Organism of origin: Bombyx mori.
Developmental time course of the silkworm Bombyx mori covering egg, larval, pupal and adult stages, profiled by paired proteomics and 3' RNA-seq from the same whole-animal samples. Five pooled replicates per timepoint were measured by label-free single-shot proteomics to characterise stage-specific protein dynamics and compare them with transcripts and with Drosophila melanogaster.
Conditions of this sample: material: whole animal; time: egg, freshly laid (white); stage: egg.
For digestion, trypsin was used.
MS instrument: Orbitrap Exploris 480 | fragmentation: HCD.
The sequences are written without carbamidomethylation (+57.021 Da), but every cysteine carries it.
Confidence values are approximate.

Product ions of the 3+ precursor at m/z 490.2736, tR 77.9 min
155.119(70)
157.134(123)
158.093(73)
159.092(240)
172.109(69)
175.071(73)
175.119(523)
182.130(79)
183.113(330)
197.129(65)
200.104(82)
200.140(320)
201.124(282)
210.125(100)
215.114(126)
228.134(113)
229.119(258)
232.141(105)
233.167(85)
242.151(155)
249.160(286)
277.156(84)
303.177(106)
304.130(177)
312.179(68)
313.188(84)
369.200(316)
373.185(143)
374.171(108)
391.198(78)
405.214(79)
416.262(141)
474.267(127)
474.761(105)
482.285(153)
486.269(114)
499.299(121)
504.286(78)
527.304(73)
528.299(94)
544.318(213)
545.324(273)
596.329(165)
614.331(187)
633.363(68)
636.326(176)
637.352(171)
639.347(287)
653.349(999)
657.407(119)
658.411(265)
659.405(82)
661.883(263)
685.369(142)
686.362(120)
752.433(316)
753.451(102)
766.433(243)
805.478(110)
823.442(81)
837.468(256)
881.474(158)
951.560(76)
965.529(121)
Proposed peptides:
- QVYIQAIGNLGHR, near certain
Mods: none
Chemical formula: C65H105N21O18
Theoretical neutral mass: 1467.7946 Da
Error: +2.9 ppm
Explained intensity: 49%
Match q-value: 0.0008
Precursor neutral mass: 1467.799 Da
Assignments:
  158.093 y1-NH3
  172.109 int(QA-CO)
  175.119 y1
  200.104 int(QA)
  200.140 a2
  210.125 b2-H2O
  228.134 b2
  242.151 int(IQ)
  249.160 int(YI-CO)
  277.156 int(YI)
  312.179 y2
  313.188 int(IQA)
  369.200 y3
  373.185 b3-H2O
  374.171 b3-NH3
  391.198 b3
  405.214 int(YIQ)
  482.285 y4
  486.269 b4-H2O
  504.286 b4
  596.329 y5
  614.331 b5-H2O
  636.326 y6-NH3
  653.349 y6
  685.369 b6-H2O
  766.433 y7
  837.468 y8
  965.529 y9